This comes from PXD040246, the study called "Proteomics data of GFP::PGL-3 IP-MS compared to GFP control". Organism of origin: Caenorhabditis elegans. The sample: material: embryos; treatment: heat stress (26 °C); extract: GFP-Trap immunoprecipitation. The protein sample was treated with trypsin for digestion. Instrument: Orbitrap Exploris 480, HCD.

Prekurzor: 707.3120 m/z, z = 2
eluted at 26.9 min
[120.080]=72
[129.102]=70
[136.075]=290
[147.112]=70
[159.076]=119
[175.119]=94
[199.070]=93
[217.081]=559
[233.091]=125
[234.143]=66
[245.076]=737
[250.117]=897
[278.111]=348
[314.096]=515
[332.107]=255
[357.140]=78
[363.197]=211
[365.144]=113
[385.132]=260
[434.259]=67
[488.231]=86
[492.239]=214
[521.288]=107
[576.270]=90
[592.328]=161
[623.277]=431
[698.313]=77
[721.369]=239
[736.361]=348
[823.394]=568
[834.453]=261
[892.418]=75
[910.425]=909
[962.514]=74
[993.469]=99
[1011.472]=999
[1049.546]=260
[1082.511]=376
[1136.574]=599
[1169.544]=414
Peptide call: DESATSSLMESTR
Match confidence: 0.99
Explained intensity: 64%; Bonds covered: 10 of 12; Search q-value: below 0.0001; Source protein: HTH OST-type domain-containing protein (lotr-1, A5Z2T6); Protein positions: 751-763; Precursor neutral mass: 1412.609 Da; Residues whose order the peaks leave open: D1-E2, S11-T12
Fragment matches:
[120.080]=72 "?"
[129.102]=70 "?"
[136.075]=290 "?"
[147.112]=70 "?"
[159.076]=119 "int SA"
[175.119]=94 "y1"
[199.070]=93 "?"
[217.081]=559 "a2"
[233.091]=125 "?"
[234.143]=66 "?"
[245.076]=737 "b2"
[250.117]=897 "?"
[278.111]=348 "?"
[314.096]=515 "b3-H2O"
[332.107]=255 "b3"
[357.140]=78 "?"
[363.197]=211 "y3"
[365.144]=113 "?"
[385.132]=260 "b4-H2O"
[434.259]=67 "?"
[488.231]=86 "?"
[492.239]=214 "y4"
[521.288]=107 "?"
[576.270]=90 "y11-H2O^2"
[592.328]=161 "?"
[623.277]=431 "y5"
[698.313]=77 "?"
[721.369]=239 "?"
[736.361]=348 "y6"
[823.394]=568 "y7"
[834.453]=261 "?"
[892.418]=75 "y8-H2O"
[910.425]=909 "y8"
[962.514]=74 "?"
[993.469]=99 "y9-H2O"
[1011.472]=999 "y9"
[1049.546]=260 "?"
[1082.511]=376 "y10"
[1136.574]=599 "?"
[1169.544]=414 "y11"